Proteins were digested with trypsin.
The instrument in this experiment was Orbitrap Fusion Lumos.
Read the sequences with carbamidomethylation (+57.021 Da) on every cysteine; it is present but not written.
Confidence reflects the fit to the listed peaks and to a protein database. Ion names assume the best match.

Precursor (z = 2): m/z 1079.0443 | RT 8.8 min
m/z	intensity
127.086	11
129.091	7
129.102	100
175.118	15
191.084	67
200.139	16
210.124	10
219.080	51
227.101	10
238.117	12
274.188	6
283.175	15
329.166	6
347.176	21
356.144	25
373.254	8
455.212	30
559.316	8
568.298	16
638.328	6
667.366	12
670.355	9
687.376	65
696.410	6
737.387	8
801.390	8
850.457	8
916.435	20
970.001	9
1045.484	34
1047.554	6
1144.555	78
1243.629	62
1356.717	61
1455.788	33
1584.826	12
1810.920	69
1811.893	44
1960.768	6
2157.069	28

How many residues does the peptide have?
The peptide is 19 residues long.

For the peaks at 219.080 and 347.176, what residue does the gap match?
Observed 128.096, residue mass 128.095, matched to lysine (K).

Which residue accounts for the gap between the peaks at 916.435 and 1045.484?
The separation is 129.049, consistent with glutamate (E) at residue mass 129.043.

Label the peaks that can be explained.
175.118 y1; 274.188 y2; 373.254 y3; 559.316 y5; 687.376 y6; 916.435 y8; 1045.484 y9; 1144.555 y10; 1243.629 y11; 1356.717 y12; 1455.788 y13; 1584.826 y14; 1810.920 y16; 970.001 y17²⁺; 219.080 b2; 347.176 b3; 801.390 b7; 670.355 y6-NH3; 283.175 b3-CH4SO; 329.166 b3-H2O; 737.387 b7-CH4SO; 191.084 a2; 200.139 int(AK); 227.101 int(PE); 356.144 int(PEE); 455.212 int(PEEV); 568.298 int(PEEVL); 667.366 int(PEEVLV)

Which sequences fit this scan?
M[Oxidation]AKPEEVLVVENDQGEVVR (near certain, 99%)

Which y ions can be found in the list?
y1, y2, y3, y5, y6, y8, y9, y10, y11, y12, y13, y14, y16 and y17.

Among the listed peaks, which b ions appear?
b2, b3 and b7.